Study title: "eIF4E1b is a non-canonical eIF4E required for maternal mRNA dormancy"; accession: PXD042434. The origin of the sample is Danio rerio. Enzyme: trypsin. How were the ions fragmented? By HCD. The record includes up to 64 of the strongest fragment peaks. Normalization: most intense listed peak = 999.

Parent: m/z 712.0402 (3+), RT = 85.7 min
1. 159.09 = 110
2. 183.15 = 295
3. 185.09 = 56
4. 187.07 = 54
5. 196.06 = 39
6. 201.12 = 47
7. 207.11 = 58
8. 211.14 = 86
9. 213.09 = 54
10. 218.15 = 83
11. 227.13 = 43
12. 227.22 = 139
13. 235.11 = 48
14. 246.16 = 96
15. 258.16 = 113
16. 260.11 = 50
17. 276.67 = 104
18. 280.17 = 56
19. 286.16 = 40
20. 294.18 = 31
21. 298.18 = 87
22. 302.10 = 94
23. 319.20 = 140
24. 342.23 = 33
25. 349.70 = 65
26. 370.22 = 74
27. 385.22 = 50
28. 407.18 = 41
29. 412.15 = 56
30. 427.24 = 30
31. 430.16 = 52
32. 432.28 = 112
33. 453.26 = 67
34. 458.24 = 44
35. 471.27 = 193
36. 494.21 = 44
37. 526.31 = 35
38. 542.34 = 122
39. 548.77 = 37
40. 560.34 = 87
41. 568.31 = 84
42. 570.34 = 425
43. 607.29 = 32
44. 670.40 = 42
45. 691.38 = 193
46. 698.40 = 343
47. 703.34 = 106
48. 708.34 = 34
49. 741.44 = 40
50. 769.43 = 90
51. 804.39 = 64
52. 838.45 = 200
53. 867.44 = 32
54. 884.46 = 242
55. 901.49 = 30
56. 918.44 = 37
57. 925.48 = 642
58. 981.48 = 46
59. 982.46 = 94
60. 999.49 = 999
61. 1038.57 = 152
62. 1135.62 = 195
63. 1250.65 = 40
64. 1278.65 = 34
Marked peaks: [(218.15, "y2 +AK"), (319.20, "y3 +T"), (432.28, "y4 +L"), (560.34, "y5 +Q"), (691.38, "y6 +M"), (838.45, "y7 +F"), (925.48, "y8 +S"), (1038.57, "y9 +I"), (1135.62, "y10 +P"), (568.31, "y10++"), (1250.65, "y11 +D"), (370.22, "b3 +RNV"), (471.27, "b4 +T"), (570.34, "b5 +V"), (698.40, "b6 +Q"), (349.70, "b6++"), (769.43, "b7 +A"), (385.22, "b7++"), (884.46, "b8 +D"), (999.49, "b9 +D"), (548.77, "b10++ +P"), (201.12, "y2-NH3"), (453.26, "b4-H2O"), (227.13, "b4-H2O++"), (276.67, "b5-H2O++"), (867.44, "b8-NH3"), (981.48, "b9-H2O"), (982.46, "b9-NH3"), (1278.65, "b12-H2O"), (342.23, "a3"), (542.34, "a5"), (670.40, "a6"), (741.44, "a7"), (183.15, "PI-CO internal"), (185.09, "DP-CO internal"), (187.07, "AD internal"), (207.11, "SF-CO internal"), (211.14, "PI internal"), (213.09, "DP internal"), (235.11, "SF internal"), (260.11, "MQ internal"), (280.17, "PIS-H2O internal"), (298.18, "PIS internal"), (302.10, "ADD internal"), (407.18, "FMQ internal"), (430.16, "QADD internal"), (494.21, "SFMQ internal")]
Candidate: RNVTVQADDPISFMQLTAK 99%
Mods: none
Chemical formula: C92H152N26O30S
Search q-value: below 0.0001
Taxon: Danio rerio
Neutral mass: 2133.099 Da
Probably co-isolated: WVIDSGATSDWNTGSTPDAR [z=3] - y2 246.16, b2 286.16, y4 458.24, y7 703.34, y8 804.39, y9 918.44